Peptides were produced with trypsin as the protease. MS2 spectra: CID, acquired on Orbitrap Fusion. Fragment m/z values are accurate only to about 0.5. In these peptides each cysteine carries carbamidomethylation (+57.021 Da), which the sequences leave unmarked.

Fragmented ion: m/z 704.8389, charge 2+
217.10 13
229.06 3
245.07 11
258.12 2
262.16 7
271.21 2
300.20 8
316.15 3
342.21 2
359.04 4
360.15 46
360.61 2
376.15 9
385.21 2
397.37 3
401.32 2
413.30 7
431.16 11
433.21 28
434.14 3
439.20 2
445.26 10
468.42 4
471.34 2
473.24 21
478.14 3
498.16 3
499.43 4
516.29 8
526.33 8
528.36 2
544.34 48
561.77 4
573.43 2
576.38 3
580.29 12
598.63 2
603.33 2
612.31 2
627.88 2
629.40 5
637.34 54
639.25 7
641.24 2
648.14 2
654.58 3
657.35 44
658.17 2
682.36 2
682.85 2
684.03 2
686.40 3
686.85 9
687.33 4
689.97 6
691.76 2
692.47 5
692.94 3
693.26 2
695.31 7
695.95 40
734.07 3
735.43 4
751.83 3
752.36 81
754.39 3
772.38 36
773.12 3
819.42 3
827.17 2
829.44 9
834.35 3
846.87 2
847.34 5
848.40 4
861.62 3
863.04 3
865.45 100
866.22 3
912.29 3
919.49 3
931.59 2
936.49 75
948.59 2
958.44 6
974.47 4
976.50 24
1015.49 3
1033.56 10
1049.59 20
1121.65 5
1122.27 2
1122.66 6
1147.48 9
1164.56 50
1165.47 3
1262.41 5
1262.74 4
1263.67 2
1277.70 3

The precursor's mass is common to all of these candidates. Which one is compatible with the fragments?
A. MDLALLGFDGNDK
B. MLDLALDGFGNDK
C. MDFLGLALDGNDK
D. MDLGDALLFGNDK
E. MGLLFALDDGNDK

B

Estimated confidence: very high, 99%
Identified fragments: y2 = 262.16; y3 = 376.15; y4 = 433.21; y5 = 580.29; y6 = 637.34; y7 = 752.36; y8 = 865.45; y9 = 936.49; y10 = 1049.59; y11 = 1164.56; y12 = 1277.70; b2 = 245.07; b3 = 360.15; b4 = 473.24; b5 = 544.34; b6 = 657.35; b7 = 772.38; b8 = 829.44; b9 = 976.50; b10 = 1033.56; b11 = 1147.48; y8-H2O = 847.34; y9-NH3 = 919.49; b3-H2O = 342.21; b5-H2O = 526.33; b7-H2O = 754.39; b9-H2O = 958.44; b10-H2O = 1015.49; a2 = 217.10; a4 = 445.26; a5 = 516.29; a6 = 629.40; parent-H2O++ = 695.95; y4 M+1 = 434.14; b6 M+1 = 658.17; y11 M+1 = 1165.47